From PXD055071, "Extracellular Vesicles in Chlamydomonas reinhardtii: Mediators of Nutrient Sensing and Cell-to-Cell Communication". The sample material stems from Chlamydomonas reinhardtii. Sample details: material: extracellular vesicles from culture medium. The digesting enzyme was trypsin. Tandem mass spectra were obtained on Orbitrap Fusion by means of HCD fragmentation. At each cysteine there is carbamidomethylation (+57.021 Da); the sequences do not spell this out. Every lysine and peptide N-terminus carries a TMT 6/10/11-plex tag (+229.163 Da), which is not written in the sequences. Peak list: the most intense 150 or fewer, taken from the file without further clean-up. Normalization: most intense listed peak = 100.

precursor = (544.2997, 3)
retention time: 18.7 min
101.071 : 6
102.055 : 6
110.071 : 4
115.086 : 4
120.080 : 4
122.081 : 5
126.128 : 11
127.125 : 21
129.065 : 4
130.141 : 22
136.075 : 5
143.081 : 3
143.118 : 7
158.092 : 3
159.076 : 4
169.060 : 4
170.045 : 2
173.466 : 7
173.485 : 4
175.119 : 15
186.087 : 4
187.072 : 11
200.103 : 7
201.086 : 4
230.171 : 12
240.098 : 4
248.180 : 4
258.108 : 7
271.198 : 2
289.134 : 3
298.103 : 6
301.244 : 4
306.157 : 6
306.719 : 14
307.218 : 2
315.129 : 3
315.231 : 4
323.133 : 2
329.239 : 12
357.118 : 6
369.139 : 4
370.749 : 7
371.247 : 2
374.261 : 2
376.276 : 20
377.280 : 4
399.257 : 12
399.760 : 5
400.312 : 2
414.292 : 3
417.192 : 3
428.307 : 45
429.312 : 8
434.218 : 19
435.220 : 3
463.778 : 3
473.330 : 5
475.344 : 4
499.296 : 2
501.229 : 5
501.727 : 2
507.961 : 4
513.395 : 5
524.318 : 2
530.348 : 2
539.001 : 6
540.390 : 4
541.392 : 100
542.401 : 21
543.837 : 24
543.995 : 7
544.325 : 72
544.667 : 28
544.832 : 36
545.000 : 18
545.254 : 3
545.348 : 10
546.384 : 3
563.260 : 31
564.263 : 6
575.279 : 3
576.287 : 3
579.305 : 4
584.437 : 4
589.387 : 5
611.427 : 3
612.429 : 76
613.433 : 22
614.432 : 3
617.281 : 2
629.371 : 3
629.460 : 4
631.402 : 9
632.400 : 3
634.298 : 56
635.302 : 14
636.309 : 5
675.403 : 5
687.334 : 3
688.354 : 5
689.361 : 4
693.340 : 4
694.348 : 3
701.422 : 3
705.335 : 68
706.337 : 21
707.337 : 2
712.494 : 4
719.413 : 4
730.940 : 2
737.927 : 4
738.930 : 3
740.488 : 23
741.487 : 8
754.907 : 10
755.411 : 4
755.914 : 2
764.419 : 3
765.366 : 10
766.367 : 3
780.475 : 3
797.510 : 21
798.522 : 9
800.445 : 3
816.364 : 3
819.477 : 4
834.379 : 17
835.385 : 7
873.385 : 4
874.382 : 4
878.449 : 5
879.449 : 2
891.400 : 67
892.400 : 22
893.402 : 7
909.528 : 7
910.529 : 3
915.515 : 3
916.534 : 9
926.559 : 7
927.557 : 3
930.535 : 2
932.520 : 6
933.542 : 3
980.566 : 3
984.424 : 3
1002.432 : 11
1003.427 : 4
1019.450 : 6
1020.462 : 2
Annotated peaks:
mz,ion
175.12,y1
306.16,y2
434.22,y3
563.26,y4
634.30,y5
705.34,y6
834.38,y7
891.40,y8
1019.45,y9
329.24,b1
428.31,b2
541.39,b3
612.43,b4
740.49,b5
797.51,b6
926.56,b7
158.09,y1-NH3
289.13,y2-NH3
417.19,y3-NH3
545.25,y4-H2O
816.36,y7-H2O
873.39,y8-H2O
1002.43,y9-NH3
501.23,y9-H2O^2+
780.48,b6-NH3
909.53,b7-NH3
980.57,b8-NH3
301.24,a1
400.31,a2
513.40,a3
584.44,a4
712.49,a5
115.09,internal AA-CO
143.08,internal AA
159.08,internal GE-CO
169.06,internal GE-H2O
186.09,internal QG
187.07,internal GE
200.10,internal AQ
201.09,internal EA
240.10,internal EQ-H2O
258.11,internal EQ
315.13,internal QGE
101.07,immonium Q
102.06,immonium E
230.17,intact tag
126.13,reporter ion
127.13,reporter ion
130.14,reporter ion
429.31,b2 M+1
435.22,y3 M+1
501.73,y9-H2O^2+ M+1
564.26,y4 M+1
613.43,b4 M+1
614.43,b4 M+2
635.30,y5 M+1
636.31,y5 M+2
706.34,y6 M+1
707.34,y6 M+2
741.49,b5 M+1
835.39,y7 M+1
874.38,y8-H2O M+1
892.40,y8 M+1
893.40,y8 M+2
910.53,b7-NH3 M+1
927.56,b7 M+1
1003.43,y9-NH3 M+1
1020.46,y9 M+1
What it could be:
1. VVLAQGEAAEQMR [very high, 99%]
Explained intensity: 62% | Observed mass: 1629.877 Da | Residues the ladder does not order: none